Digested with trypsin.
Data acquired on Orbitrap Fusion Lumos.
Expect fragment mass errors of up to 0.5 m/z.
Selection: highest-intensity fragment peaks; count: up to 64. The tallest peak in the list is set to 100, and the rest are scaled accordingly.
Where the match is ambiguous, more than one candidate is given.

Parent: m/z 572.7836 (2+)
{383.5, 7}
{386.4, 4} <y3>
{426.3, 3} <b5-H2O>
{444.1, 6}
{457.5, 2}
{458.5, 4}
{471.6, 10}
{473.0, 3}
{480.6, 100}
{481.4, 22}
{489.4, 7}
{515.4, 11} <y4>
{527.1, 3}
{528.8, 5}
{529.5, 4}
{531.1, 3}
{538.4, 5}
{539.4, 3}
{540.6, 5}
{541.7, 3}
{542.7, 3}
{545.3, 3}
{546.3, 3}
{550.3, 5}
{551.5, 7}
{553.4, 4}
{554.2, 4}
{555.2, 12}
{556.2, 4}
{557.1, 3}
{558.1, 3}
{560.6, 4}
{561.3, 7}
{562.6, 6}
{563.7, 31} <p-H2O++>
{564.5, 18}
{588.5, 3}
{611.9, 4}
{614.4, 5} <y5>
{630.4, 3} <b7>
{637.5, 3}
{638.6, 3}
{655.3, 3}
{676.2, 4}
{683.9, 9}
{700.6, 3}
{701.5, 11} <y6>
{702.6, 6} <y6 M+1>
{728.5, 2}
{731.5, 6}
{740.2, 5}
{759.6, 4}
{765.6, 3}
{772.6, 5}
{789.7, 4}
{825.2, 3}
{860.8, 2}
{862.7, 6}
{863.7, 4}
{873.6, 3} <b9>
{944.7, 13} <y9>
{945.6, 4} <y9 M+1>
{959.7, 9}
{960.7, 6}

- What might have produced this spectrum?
  1) SLGDASVENPR, probability 99%

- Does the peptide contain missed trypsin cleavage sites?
  Zero missed sites.